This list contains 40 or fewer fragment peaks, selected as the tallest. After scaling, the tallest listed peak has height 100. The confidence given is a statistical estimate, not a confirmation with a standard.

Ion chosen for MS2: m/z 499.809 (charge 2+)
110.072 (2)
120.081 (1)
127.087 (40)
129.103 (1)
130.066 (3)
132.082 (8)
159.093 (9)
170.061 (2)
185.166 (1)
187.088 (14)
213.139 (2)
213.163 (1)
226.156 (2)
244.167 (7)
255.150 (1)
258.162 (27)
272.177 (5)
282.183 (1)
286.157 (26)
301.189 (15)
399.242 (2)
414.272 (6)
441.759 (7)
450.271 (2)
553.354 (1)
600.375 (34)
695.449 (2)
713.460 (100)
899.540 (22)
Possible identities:
1. VWLVSLGPK (prob. 99%)
Mods: none; Elemental formula: C49H79N11O11; Cleavages seen: 6 of 8; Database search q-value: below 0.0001; Source protein: Electron transfer flavoprotein subunit beta (C3Y92_01765, A0A4P6HH11); Location: 62-70; Observed mass: 997.603 Da; Residues the ladder does not order: V4-S5, P8-K9
What each peak is:
129.103 → y1-H2O
159.093 → immonium W
185.166 → int. LV-CO
213.163 → int. LV
226.156 → y2-H2O
244.167 → y2
258.162 → a2
286.157 → b2
301.189 → y3
399.242 → b3
414.272 → y4
441.759 → y8-NH3++
450.271 → y8++
600.375 → y6
695.449 → y7-H2O
713.460 → y7
899.540 → y8

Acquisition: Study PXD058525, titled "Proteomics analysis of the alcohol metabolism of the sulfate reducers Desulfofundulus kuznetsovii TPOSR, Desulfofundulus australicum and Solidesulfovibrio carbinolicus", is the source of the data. Recorded for this sample: material: cells; genotype: wild type; treatment: electron donor: ethanol; dose: 20 mM; medium: sulfate basal medium with cobalt and vitamin B12; time: mid-exponential phase. enzyme=trypsin. Instrument: Orbitrap Exploris 480; fragmentation: HCD.